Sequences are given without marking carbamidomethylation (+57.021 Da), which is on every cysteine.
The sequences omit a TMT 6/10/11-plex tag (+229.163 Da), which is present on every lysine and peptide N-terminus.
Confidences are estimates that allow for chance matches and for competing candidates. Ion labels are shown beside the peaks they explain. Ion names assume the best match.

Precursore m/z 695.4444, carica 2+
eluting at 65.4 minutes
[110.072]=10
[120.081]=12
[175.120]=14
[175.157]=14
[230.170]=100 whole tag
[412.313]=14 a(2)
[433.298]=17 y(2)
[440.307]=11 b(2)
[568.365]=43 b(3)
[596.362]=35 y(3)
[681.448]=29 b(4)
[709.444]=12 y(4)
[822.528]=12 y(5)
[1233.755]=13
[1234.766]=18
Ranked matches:
  PIQLIYGK, almost certain, 99%
Explained intensity: 77%
Bonds covered: 5 of 7
Order not fixed by the main ion series: P1-I2, G7-K8

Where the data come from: The sample was sourced from Danio rerio. The sample: material: liver; time: 21 days exposure. The peptides result from digestion with trypsin. Run on Q Exactive.